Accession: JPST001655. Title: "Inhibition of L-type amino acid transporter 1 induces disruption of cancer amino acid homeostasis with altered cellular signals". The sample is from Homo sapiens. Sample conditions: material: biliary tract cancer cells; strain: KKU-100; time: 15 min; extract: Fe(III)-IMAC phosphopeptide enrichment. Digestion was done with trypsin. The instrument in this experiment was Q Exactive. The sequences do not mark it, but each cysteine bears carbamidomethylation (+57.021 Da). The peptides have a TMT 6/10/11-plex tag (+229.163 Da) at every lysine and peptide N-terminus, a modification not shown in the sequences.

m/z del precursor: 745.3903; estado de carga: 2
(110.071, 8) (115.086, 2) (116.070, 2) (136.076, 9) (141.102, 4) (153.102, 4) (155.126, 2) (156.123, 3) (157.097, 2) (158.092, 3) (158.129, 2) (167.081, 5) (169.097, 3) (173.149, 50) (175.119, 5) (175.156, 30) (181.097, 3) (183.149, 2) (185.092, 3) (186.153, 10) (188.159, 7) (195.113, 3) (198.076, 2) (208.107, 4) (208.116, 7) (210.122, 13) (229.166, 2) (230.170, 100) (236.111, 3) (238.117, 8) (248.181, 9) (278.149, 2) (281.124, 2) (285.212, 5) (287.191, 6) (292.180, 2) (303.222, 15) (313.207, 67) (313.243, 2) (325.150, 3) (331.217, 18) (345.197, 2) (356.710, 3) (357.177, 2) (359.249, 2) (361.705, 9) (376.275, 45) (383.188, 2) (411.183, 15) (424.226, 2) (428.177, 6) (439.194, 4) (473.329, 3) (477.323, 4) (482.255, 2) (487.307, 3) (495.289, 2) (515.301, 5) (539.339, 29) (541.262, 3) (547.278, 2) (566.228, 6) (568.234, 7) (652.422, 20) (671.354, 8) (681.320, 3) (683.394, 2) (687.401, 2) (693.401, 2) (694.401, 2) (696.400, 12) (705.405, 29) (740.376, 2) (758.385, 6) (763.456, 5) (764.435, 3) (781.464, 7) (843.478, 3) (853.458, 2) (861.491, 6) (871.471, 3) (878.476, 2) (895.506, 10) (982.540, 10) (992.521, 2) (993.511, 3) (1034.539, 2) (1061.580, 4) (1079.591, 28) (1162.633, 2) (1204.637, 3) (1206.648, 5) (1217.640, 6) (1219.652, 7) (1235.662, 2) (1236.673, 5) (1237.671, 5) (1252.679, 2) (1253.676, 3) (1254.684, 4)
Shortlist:
  T[Phospho]PSNELYK (confidence 99%)
Molecular formula: C58[13C]8H107N12[15N]2O22P
Mass error: +2.0 ppm
Intensity explained: 39%
Protein match: Programmed cell death 6-interacting protein (PDCD6IP, Q8WUM4)
Taxon: Homo sapiens
Neutral mass: 1488.766 Da
Ion assignments: 230.170 (whole tag); 376.275 (y1); 539.339 (y2); 1079.591 (y7); 652.422 (y3); 411.183 (b1); 696.400 (prec-H3PO4^2); 982.540 (y6); 895.506 (y5); 136.076 (immonium Y); 781.464 (y4); 428.177 (internal PSNE); 763.456 (y4-H2O); 1061.580 (y7-H2O); 541.262 (internal PSNEL); 764.435 (y4-NH3); 740.376 (b5-H3PO4); 878.476 (y5-NH3); 359.249 (y1-NH3); 853.458 (b6-H3PO4); 357.177 (internal NEL); 383.188 (a1)